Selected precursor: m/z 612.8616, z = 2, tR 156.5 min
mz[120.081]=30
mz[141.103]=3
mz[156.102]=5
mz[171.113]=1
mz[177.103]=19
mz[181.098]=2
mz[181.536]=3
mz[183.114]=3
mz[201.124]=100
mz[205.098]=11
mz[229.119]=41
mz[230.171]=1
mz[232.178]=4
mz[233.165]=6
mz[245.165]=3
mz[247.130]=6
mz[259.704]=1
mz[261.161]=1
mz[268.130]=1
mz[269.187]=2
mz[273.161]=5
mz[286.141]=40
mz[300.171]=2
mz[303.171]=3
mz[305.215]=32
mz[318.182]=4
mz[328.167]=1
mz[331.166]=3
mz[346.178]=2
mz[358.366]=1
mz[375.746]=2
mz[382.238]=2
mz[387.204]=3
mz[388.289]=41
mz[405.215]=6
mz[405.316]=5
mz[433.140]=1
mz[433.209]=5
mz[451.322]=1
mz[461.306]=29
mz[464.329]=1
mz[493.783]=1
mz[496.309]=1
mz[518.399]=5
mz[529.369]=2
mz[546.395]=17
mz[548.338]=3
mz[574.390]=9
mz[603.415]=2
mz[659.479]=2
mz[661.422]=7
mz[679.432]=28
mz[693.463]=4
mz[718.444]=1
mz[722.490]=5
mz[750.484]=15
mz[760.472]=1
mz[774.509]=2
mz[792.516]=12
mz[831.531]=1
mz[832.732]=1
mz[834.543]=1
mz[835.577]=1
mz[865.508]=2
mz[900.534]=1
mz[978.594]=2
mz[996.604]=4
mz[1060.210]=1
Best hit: DIGFIK(+304.21)LD
Match confidence: 0.95
Mods: a TMTpro tag on K6 | Calculated monoisotopic mass: 1223.7086 Da | Mass error: +0.0 ppm | Cleavages seen: 5 of 7 | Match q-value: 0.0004 | Protein's organism: Mus musculus | Measured neutral mass: 1223.709 Da | Order taken from the database: D1-I2, L7-D8
Peak annotations: 120.081 = immonium F; 171.113 = internal IG; 177.103 = internal GF-CO; 201.124 = a2; 205.098 = internal GF; 229.119 = b2; 233.165 = internal FI-CO; 247.130 = y2; 261.161 = internal FI; 268.130 = b3-H2O; 286.141 = b3; 305.215 = whole tag; 318.182 = internal IGF; 405.215 = a4; 433.209 = b4; 518.399 = internal IK(+304.21)-CO; 546.395 = internal IK(+304.21); 659.479 = internal IK(+304.21)L; 661.422 = y3-H2O; 679.432 = y3; 693.463 = internal FIK(+304.21); 750.484 = internal GFIK(+304.21); 774.509 = y4-H2O; 792.516 = y4; 978.594 = b6; 996.604 = y6

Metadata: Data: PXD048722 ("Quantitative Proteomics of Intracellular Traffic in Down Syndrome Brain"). Taxonomy: Mus musculus. Recorded for this sample: strain: Ts65Dn x B6C3F1 offspring; material: cerebral cortex synaptic fraction; extract: Triton-insoluble synaptic fraction. The enzyme used for digestion was trypsin. Acquired on Orbitrap Fusion.